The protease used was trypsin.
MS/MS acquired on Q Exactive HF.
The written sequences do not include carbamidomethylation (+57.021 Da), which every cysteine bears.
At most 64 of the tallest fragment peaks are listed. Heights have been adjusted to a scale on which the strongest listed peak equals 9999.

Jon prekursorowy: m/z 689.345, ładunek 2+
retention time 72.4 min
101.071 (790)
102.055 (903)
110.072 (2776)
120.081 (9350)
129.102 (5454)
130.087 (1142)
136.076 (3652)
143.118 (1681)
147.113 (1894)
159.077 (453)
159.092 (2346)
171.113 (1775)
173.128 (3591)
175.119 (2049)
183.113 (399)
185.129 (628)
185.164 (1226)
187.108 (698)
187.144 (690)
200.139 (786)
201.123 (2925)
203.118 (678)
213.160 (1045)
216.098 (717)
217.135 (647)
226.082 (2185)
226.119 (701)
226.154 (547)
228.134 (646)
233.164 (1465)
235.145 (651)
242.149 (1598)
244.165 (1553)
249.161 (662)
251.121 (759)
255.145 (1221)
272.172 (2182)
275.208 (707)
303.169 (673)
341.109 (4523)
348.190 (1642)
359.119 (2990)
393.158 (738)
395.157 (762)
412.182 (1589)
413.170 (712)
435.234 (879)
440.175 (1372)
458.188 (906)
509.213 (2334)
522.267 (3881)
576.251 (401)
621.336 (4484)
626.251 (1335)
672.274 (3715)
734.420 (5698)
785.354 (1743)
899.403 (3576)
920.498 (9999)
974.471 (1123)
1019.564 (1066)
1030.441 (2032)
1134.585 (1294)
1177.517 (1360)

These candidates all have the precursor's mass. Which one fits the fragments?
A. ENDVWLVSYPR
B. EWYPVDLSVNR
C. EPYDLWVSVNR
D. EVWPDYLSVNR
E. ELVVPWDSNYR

ENDVWLVSYPR, labeled A. Number of matched b and y ions: 11 for A, 2 for B, 1 for C, 1 for D and 1 for E.

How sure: 99%
Fragment assignments: a1 102.055; immonium Y 136.076; immonium W 159.092; y1 175.119; int LV-28 185.164; int VS 187.108; int LV 213.160; a2 216.098; b2-18 226.082; y2-17 255.145; y2 272.172; b3-18 341.109; b3 359.119; y3 435.234; b4-18 440.175; b4 458.188; y4 522.267; y5 621.336; b5-18 626.251; y6 734.420; y7 920.498; y8 1019.564; y9 1134.585